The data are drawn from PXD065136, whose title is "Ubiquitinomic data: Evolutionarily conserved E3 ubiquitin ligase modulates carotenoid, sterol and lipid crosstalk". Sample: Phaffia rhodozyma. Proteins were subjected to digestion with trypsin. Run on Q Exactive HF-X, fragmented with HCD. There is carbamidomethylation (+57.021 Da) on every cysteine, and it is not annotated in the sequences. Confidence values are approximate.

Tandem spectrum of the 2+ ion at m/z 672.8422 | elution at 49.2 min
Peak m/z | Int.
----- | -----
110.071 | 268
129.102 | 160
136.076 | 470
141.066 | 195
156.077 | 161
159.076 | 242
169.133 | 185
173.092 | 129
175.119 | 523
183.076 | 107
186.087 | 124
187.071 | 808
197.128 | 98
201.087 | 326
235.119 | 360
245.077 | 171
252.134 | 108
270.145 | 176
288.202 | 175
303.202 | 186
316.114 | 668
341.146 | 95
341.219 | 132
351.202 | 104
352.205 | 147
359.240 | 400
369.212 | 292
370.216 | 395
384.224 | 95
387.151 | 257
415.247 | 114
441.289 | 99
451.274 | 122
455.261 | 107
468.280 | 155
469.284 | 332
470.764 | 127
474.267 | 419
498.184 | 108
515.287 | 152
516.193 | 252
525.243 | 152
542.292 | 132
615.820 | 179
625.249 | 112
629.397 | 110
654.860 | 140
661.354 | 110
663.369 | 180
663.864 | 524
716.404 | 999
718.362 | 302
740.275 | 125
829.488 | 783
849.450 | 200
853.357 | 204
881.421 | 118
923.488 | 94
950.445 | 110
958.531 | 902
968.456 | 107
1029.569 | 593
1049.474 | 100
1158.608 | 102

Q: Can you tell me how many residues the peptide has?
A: Number of residues: 11.

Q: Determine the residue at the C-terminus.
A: Residue: arginine (R).

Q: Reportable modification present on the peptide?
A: Yes. The peptide carries the following: a diglycine remnant of ubiquitin on K7.

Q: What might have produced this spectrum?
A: ADEAEIK[GG]DALR
Certainty: confident, 99%

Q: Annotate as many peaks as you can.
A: 159.076: a2, 173.092: EA-CO internal, 175.119: y1, 183.076: EA-H2O internal, 187.071: b2, 201.087: EA internal, 245.077: DE internal, 288.202: y2, 316.114: b3, 359.240: y3, 387.151: b4, 415.247: y6^2+, 470.764: y7-H2O^2+, 474.267: y4, 498.184: b5-H2O, 515.287: y8^2+, 516.193: b5, 542.292: IK[GG]DA internal, 716.404: y5, 829.488: y6, 958.531: y7, 1029.569: y8, 1158.608: y9